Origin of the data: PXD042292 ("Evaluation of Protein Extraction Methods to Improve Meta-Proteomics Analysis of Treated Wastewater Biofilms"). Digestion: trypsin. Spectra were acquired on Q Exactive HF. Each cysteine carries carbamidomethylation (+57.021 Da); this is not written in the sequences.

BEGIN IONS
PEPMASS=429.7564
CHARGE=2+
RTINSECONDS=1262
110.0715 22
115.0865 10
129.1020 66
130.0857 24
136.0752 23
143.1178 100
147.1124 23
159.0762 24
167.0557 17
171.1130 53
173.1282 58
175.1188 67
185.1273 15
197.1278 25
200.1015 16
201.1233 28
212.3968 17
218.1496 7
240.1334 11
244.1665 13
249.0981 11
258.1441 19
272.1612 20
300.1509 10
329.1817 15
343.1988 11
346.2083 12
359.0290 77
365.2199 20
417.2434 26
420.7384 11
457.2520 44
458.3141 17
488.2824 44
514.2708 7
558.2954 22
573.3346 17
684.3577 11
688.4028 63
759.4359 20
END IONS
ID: VASLAAQAK 0.99
Chemical formula: C37H67N11O12 | Precursor error: +1.4 ppm | Intensity explained: 54% | Bonds covered: 8 of 8 | Protein match: Small ribosomal subunit protein bS16 (rpsP, S7WRG3) | Precursor neutral mass: 857.498 Da
Interpreted peaks:
m/z 129.1020: y1-H2O
m/z 130.0857: y1-NH3
m/z 143.1178: a2
m/z 147.1124: y1
m/z 159.0762: internal-AS
m/z 171.1130: b2
m/z 185.1273: internal-LA
m/z 200.1015: internal-AQ
m/z 201.1233: y2-NH3
m/z 218.1496: y2
m/z 240.1334: b3-H2O
m/z 258.1441: b3
m/z 272.1612: internal-ASL
m/z 329.1817: y3-NH3
m/z 343.1988: internal-ASLA
m/z 346.2083: y3
m/z 417.2434: y4
m/z 488.2824: y5
m/z 688.4028: y7
m/z 759.4359: y8